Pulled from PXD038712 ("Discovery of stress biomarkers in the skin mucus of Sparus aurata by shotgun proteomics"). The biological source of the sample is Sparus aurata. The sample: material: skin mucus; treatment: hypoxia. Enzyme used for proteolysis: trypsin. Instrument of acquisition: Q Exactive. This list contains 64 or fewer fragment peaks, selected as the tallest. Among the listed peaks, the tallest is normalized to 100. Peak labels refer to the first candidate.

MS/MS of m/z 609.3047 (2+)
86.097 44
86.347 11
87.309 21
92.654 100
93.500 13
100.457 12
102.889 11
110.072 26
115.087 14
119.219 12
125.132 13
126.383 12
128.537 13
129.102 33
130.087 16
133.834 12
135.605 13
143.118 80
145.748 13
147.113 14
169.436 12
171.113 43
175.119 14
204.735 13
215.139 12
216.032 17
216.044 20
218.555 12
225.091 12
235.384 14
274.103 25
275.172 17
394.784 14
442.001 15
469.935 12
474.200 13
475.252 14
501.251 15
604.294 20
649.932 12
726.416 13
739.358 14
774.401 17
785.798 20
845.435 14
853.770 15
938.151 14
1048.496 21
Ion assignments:
147.113  y1 +K
275.172  y3 +AG
475.252  y5 +AE
604.294  y6 +E
774.401  y8 +AV
845.435  y9 +A
171.113  b2 +AV
129.102  y1-H2O
130.087  y1-NH3
143.118  a2
274.103  int SDA
Best hit: AVSDAAVEAEAGK, probability 0.99
Modified residues: none
Formula: C50H84N14O21
Precursor error: +1.1 ppm
Intensity explained: 31%
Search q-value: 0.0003
From protein: Large ribosomal subunit protein bL9m (mrpl9, A0A671W1T4)
Organism: Sparus aurata
Precursor neutral mass: 1216.595 Da
Order not shown by the fragments: A1-V2, S3-D4, A6-V7, A9-E10, A11-G12